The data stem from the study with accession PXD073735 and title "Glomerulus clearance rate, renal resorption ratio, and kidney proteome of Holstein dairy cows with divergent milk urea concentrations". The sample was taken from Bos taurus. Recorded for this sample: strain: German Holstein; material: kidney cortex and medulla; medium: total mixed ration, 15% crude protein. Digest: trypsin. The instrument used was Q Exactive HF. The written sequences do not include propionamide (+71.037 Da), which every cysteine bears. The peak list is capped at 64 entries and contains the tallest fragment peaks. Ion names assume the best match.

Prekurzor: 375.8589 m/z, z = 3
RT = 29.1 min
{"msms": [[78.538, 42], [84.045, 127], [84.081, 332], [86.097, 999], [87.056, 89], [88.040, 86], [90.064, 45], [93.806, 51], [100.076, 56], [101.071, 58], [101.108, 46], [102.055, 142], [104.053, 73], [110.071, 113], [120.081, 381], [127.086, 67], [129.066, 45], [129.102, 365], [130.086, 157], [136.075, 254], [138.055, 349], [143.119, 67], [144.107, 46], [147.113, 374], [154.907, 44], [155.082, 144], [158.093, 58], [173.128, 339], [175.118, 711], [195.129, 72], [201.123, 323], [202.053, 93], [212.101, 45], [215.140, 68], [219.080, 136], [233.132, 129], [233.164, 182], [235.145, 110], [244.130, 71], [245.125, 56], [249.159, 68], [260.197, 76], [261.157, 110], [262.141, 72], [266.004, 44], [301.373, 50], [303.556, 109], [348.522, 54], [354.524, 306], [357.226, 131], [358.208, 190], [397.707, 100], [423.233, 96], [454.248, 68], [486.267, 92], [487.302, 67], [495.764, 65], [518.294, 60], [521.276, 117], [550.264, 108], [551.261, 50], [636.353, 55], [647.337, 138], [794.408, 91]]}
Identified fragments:
y1 +K: 147.113
y3^2 +NK: 195.129
y4 +E: 518.294
y5 +E: 647.337
y6 +F: 794.408
y6^2: 397.707
y7^2 +L: 454.248
b2 +AM[+15.9949]: 219.080
y1-18: 129.102
y1-17: 130.086
b2-64: 155.082
prec-64^3: 354.524
Imm-E-18: 84.045
Imm-K-17: 84.081
Imm-L/I: 86.097
Imm-N: 87.056
Imm-K: 101.108
Imm-E: 102.055
Imm-M: 104.053
Imm-F: 120.081
Matches: {"AM[+15.9949]LFEENKK": "confident, 98%"}
PTMs: oxidation on M2
Precursor error: +1.1 ppm
Cleavages seen: 6 of 8
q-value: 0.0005
Protein match: Serine/threonine-protein kinase MRCK beta (CDC42BPB, E1BP72)
Protein positions: 767-775
Neutral mass: 1124.555 Da